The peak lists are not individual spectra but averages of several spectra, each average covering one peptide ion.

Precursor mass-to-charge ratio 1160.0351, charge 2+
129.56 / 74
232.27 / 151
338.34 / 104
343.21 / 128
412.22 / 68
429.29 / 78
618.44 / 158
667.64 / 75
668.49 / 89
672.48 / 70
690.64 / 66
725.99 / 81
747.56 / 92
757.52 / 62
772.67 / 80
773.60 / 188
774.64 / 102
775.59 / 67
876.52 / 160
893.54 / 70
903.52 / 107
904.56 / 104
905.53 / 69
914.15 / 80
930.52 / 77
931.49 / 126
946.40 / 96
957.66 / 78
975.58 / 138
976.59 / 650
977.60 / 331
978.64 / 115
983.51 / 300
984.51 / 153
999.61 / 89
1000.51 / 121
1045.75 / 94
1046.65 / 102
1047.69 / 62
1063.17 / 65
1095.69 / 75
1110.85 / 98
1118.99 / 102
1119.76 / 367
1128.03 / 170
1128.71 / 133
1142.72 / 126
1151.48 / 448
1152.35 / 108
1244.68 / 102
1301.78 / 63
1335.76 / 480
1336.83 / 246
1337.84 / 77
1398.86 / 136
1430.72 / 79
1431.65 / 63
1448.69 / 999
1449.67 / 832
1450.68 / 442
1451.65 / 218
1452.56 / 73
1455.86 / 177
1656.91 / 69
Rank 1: QSNVSM(ox)SNGPGPTAVEEGGNSRK
Estimated confidence: 0.99
Could also be: none found
Chemical formula: C91H151N31O38S | Monoisotopic mass: 2318.0557 Da | Intensity explained: 20% | Bonds covered: 11 of 22 | Order taken from the database: Q1-V4, S5-M6, S7-N8, P12-T13, G18-K23
Peak identities:
129.56 / 74 ?
232.27 / 151 ?
338.34 / 104 ?
343.21 / 128 ?
412.22 / 68 b4-NH3
429.29 / 78 b4
618.44 / 158 y6
667.64 / 75 ?
668.49 / 89 ?
672.48 / 70 ?
690.64 / 66 ?
725.99 / 81 ?
747.56 / 92 y7
757.52 / 62 ?
772.67 / 80 ?
773.60 / 188 ?
774.64 / 102 ?
775.59 / 67 ?
876.52 / 160 y8
893.54 / 70 ?
903.52 / 107 b9-H2O
904.56 / 104 ?
905.53 / 69 ?
914.15 / 80 ?
930.52 / 77 ?
931.49 / 126 ?
946.40 / 96 ?
957.66 / 78 y9-H2O
975.58 / 138 y9
976.59 / 650 ?
977.60 / 331 ?
978.64 / 115 ?
983.51 / 300 ?
984.51 / 153 ?
999.61 / 89 ?
1000.51 / 121 b10-H2O
1045.75 / 94 ?
1046.65 / 102 y10
1047.69 / 62 y10 13C
1063.17 / 65 ?
1095.69 / 75 ?
1110.85 / 98 ?
1118.99 / 102 ?
1119.76 / 367 ?
1128.03 / 170 ?
1128.71 / 133 ?
1142.72 / 126 ?
1151.48 / 448 p-H2O²⁺
1152.35 / 108 ?
1244.68 / 102 y12
1301.78 / 63 y13
1335.76 / 480 ?
1336.83 / 246 ?
1337.84 / 77 ?
1398.86 / 136 y14
1430.72 / 79 ?
1431.65 / 63 ?
1448.69 / 999 ?
1449.67 / 832 ?
1450.68 / 442 ?
1451.65 / 218 ?
1452.56 / 73 ?
1455.86 / 177 y15
1656.91 / 69 y17

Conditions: organism=Zea mays. Fragmentation | HCD. Fragment m/z values are accurate only to about 0.5.